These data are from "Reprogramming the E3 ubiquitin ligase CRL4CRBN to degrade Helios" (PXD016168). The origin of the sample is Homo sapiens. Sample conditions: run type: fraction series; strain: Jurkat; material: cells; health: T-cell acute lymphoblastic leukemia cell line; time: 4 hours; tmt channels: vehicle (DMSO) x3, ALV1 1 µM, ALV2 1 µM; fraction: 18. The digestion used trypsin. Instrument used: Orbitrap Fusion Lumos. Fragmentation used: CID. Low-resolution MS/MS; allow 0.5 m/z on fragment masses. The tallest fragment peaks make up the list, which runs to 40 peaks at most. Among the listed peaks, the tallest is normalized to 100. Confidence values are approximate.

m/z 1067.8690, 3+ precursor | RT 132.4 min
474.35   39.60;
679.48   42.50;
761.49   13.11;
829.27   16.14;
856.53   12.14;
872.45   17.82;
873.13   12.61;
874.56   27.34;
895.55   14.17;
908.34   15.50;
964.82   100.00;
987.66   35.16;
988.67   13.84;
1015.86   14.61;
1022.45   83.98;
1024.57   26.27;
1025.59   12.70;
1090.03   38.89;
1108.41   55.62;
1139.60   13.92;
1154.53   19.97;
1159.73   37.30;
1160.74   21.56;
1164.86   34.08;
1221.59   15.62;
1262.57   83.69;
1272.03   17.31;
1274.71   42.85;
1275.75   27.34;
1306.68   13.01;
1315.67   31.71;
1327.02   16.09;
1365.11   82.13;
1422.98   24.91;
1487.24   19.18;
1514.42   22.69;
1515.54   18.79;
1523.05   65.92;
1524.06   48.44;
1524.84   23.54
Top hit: (tmt)-EDVSTLIGDDLASC(cam)K(tmt)DETDESSK(tmt) 99%
Mods: a TMT 6/10/11-plex tag on the N-terminus, carbamidomethylation on C14, a TMT 6/10/11-plex tag on K15 and a TMT 6/10/11-plex tag on K23
Elemental formula: C124[13C]12H224N29[15N]3O53S
Monoisotopic mass: 3200.5851 Da
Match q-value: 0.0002
Organism: Homo sapiens
Neutral mass: 3200.585 Da
Annotation: 679.48 (y4), 895.55 (y6), 1024.57 (y7), 1139.60 (y8), 829.27 (y10(2+)), 872.45 (y11(2+)), 908.34 (y12(2+)), 964.82 (y13(2+)), 1022.45 (y14(2+)), 1108.41 (y16(2+)), 1164.86 (y17(2+)), 1221.59 (y18(2+)), 1272.03 (y19(2+)), 1365.11 (y21(2+)), 474.35 (b2), 761.49 (b5), 874.56 (b6), 987.66 (b7), 1159.73 (b9), 1274.71 (b10), 1090.03 (b16(2+)), 1154.53 (b17(2+)), 1262.57 (b19(2+)), 1327.02 (b20(2+)), 856.53 (b6-H2O), 988.67 (b7+i), 1025.59 (y7+i), 1160.74 (b9+i), 1275.75 (b10+i)